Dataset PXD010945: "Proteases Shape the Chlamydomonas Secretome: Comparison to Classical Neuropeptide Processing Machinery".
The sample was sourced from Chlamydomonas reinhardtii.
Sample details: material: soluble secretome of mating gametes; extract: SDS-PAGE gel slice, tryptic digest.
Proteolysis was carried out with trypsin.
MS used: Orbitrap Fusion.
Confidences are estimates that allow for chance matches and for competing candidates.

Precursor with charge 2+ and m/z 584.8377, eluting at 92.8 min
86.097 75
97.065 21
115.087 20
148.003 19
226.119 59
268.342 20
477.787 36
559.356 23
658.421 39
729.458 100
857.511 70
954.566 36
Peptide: [Acetyl]-ATPQAVTAVIR [99%]
Molecular formula: C51H89N15O16
Calculated monoisotopic mass: 1167.6612 Da
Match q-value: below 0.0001
Protein match: Proteasome inhibitor PI31 subunit (CHLRE_07g331000v5, A0A2K3DJV5)
Location: 2-12
Organism: Chlamydomonas reinhardtii
Observed mass: 1167.661 Da
Residues the ladder does not order: A1-T2, T7-R11
Peak labels:
* 86.097 = L/I immonium
* 226.119 = PQ internal
* 477.787 = y9++
* 559.356 = y5+
* 658.421 = y6+
* 729.458 = y7+
* 857.511 = y8+
* 954.566 = y9+